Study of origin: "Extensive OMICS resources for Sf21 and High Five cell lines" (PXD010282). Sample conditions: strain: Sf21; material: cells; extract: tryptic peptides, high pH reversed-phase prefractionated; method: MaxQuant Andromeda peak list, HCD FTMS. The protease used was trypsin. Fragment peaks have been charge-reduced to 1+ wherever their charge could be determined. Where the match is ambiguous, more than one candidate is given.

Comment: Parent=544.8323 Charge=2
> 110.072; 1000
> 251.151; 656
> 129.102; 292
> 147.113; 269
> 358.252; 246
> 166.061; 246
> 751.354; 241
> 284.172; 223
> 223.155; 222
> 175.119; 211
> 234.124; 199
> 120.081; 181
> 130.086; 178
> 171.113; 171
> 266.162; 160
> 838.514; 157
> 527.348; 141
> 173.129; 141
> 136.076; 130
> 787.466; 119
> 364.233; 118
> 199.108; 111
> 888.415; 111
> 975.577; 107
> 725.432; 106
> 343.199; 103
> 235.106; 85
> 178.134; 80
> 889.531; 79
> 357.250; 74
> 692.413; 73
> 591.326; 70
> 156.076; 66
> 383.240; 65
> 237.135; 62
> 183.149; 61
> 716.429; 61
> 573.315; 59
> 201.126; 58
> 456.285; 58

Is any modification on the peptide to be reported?
No, there is none to report.

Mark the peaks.
| m/z | ion |
|---|---|
| 147.113 | y1+ |
| 284.172 | y2+ |
| 383.240 | y3+ |
| 725.432 | y6+ |
| 838.514 | y7+ |
| 975.577 | y8+ |
| 251.151 | b2+ |
| 364.233 | b3+ |
| 129.102 | y1-H2O+ |
| 130.086 | y1-NH3+ |
| 266.162 | y2-H2O+ |
| 223.155 | a2+ |
| 237.135 | VH internal |
| 343.199 | LTQ internal |
| 456.285 | LTQI internal |
| 110.072 | imm. H |

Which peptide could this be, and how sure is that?
1. LHLTQIVHK (prob. 99%)

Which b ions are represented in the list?
b2 and b3.

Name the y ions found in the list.
y1, y2, y3, y6, y7 and y8.